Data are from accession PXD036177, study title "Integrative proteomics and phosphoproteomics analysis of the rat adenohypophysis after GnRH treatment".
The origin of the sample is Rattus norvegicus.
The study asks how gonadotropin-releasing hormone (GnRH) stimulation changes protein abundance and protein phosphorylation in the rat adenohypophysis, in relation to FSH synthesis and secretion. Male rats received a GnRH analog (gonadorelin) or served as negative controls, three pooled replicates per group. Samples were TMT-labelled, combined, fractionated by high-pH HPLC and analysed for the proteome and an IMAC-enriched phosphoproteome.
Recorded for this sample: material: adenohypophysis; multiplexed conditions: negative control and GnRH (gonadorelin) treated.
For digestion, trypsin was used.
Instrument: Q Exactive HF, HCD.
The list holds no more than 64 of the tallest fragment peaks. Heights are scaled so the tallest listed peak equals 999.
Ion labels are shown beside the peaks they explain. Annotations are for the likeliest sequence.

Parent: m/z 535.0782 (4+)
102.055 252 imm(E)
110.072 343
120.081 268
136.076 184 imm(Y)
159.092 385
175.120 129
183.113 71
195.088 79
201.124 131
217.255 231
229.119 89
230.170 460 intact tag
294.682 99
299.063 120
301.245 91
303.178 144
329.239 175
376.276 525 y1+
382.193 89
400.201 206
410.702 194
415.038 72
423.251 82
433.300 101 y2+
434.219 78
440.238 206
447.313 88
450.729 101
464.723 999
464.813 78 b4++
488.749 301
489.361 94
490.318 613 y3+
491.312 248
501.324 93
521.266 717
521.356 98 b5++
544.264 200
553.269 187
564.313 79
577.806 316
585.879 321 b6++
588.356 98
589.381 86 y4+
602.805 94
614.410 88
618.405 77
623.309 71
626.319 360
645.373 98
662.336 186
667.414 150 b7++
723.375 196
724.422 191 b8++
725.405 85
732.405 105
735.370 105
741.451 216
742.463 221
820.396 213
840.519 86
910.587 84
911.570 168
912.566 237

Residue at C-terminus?
Lysine (K).

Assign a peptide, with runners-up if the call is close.
[+229.1629]-IK[+229.1629]EVLEYNTVGGK[+229.1629]
Confidence: secure
Probable co-eluting peptide: [+229.1629]-YPGDHELLWEVEGVGHWHQR, charge 5, m/z 535.47; its peaks: y1+ 175.120, y2+ 303.178, y3+ 440.238, y4+ 626.319, b4+ 662.336, y6+ 820.396